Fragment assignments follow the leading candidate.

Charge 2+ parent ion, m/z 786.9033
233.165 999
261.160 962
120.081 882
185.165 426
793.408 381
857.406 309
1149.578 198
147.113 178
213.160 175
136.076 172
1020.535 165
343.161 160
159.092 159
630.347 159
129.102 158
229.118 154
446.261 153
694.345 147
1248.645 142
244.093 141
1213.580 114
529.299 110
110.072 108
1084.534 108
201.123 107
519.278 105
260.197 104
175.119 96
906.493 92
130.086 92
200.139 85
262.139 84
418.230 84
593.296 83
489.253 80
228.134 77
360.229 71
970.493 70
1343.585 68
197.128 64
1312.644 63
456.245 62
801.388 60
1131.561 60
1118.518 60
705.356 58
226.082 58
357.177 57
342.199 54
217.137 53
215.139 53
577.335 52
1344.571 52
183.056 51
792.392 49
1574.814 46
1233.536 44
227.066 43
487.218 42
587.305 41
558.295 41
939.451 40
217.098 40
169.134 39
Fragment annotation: 147.113 = y1, 260.197 = y2, 446.261 = y4, 593.296 = y5, 694.345 = y6, 857.406 = y7, 970.493 = y8, 1084.534 = y9, 1213.580 = y10, 1312.644 = y11, 261.160 = b2, 360.229 = b3, 129.102 = y1-18, 130.086 = y1-17, 529.299 = y5-64, 630.347 = y6-64, 793.408 = y7-64, 906.493 = y8-64, 1020.535 = y9-64, 1149.578 = y10-64, 1248.645 = y11-64, 233.165 = a2, 185.165 = internal LV-28, 200.139 = internal NI-28, 201.123 = internal VE-28, 213.160 = internal LV, 226.082 = internal EN-18, 228.134 = internal NI, 229.118 = internal VE, 244.093 = internal EN, 343.161 = internal VEN, 357.177 = internal ENI, 456.245 = internal LVEN, 120.081 = imm. F, 136.076 = imm. Y
Sequence: FLVENIYTM[Oxidation]GELK
Assignment confidence: 99%
Mods: oxidation on M9
Chemical formula: C72H113N15O22S
Precursor mass error: +1.0 ppm
Explained intensity: 80%
Precursor neutral mass: 1571.792 Da
Residues the ladder does not order: F1-L2, G10-E11

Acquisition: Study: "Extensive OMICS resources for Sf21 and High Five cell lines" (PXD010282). Species in the dataset: Spodoptera frugiperda and Trichoplusia ni. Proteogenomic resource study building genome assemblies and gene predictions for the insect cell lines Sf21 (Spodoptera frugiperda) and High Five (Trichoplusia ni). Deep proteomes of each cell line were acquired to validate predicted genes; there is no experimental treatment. The protease used was trypsin. Charge deconvolution was applied to those fragments whose charge was readable.